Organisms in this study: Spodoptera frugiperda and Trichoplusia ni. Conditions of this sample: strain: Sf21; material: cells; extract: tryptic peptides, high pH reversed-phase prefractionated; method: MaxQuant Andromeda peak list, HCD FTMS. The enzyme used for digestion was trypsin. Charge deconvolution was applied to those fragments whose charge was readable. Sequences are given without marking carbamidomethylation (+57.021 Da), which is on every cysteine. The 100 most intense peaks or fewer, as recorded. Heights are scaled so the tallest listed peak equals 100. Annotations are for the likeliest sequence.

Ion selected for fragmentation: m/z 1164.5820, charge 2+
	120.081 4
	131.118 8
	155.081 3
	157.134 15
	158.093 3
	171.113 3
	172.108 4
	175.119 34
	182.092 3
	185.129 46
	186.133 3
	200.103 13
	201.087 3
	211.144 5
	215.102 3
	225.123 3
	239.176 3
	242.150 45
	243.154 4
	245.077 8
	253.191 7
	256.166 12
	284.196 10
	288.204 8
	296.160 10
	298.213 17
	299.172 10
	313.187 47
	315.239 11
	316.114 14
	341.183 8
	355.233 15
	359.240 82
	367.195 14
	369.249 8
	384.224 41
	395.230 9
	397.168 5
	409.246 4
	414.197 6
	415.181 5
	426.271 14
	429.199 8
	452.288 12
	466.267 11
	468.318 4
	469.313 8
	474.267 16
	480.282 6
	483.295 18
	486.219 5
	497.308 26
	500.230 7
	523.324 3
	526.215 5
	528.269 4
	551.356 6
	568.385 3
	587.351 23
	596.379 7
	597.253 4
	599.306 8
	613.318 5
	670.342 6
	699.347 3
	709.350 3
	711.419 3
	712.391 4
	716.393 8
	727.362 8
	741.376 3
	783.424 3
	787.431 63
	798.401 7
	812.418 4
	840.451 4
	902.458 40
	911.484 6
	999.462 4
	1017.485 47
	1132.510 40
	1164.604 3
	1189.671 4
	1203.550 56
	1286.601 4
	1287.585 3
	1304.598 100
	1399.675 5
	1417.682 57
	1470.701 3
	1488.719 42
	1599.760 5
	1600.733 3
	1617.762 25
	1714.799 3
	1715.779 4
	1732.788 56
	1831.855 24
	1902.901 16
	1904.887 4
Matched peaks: 175.119 y1, 288.204 y2, 359.240 y3, 474.267 y4, 587.351 y5, 716.393 y6, 787.431 y7, 902.458 y8, 1017.485 y9, 1132.510 y10, 1203.550 y11, 1304.598 y12, 1417.682 y13, 709.350 y13^2+, 1488.719 y14, 1617.762 y15, 1732.788 y16, 1831.855 y17, 1902.901 y18, 185.129 b2, 298.213 b3, 426.271 b4, 497.308 b5, 596.379 b6, 840.451 b8, 911.484 b9, 158.093 y1-NH3, 1399.675 y13-H2O, 1470.701 y14-H2O, 1599.760 y15-H2O, 1600.733 y15-NH3, 409.246 b4-NH3, 480.282 b5-NH3, 157.134 a2, 469.313 a5, 568.385 a6, 171.113 internal AV, 172.108 internal QA-CO, 200.103 internal QA, 201.087 internal EA, 215.102 internal VD, 242.150 internal LQ, 245.077 internal DE, 299.172 internal QAV, 313.187 internal ALQ, 316.114 internal DEA, 384.224 internal ALQA, 414.197 internal QAVD, 415.181 internal AVDE, 429.199 internal DEAL, 186.133 b2 isotope, 243.154 internal LQ isotope
Likeliest peptide: LALQAVDEALTADDDAELDALR (very high, 99%)
Monoisotopic mass: 2327.1492 Da
Matched intensity: 79%
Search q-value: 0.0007
Residues the ladder does not order: L1-A2